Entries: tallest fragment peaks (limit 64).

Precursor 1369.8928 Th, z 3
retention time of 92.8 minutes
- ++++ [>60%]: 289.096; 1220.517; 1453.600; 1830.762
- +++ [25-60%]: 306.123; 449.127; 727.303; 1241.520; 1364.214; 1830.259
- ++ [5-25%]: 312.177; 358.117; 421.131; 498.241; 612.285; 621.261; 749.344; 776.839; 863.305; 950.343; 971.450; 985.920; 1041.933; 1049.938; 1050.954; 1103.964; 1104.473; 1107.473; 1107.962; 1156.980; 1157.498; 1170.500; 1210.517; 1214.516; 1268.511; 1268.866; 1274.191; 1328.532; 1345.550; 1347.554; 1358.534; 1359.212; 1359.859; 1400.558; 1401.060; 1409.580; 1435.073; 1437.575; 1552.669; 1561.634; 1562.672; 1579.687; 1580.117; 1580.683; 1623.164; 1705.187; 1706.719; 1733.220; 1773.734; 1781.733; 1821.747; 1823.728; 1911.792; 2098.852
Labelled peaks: 312.177 y2+ | 498.241 y4+ | 612.285 y5+ | 749.344 y6+ | 1170.500 y9+ | 1241.520 y10+ | 621.261 y10++ | 1453.600 y12+ | 727.303 y12++ | 1552.669 y13+ | 776.839 y13++ | 2098.852 y17+ | 1049.938 y17++ | 1107.473 y18++ | 1156.980 y19++ | 1214.516 y20++ | 1579.687 y27++ | 1733.220 y30++ | 1781.733 y31++ | 1830.259 y32++ | 289.096 b3+ | 449.127 b4+ | 863.305 b8+ | 950.343 b9+ | 1623.164 b29++ | 1400.558 y23-NH3++ | 1821.747 y32-NH3++ | 421.131 a4+ | 1364.214 prec-NH3+++ | 1401.060 y23-NH3++ isotope | 1830.762 y32++ isotope
Candidate peptides:
#1 C(cam)GAC(cam)PPGYSGNGIQC(cam)TDVDEC(cam)KEVPDAC(cam)FNHNGEHR, probability 99%
Modifications: carbamidomethylation on C1, carbamidomethylation on C4, carbamidomethylation on C15, carbamidomethylation on C21 and carbamidomethylation on C28; Monoisotopic mass: 4106.6459 Da; Mass error: +2.6 ppm; Protein's organism: Homo sapiens; Precursor neutral mass: 4106.657 Da; Residues the ladder does not order: C1-A3, G7-Y8, G10-T16, E20-E23, P25-D26, C28-F29, G33-E34, H35-R36

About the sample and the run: Organism of origin: Homo sapiens. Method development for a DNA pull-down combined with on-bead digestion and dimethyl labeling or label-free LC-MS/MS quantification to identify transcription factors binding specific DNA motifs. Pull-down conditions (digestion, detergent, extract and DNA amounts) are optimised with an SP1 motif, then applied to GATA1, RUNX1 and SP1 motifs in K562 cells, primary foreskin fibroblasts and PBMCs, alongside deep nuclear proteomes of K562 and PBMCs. Sample details: material: peripheral blood mononuclear cell nuclear extract; treatment: none (nuclear proteome); extract: nuclear extract, FASP digest; method: label-free, SAX fractionation; fraction: SAX pH 5. The digest was prepared with trypsin. Fragmentation: HCD.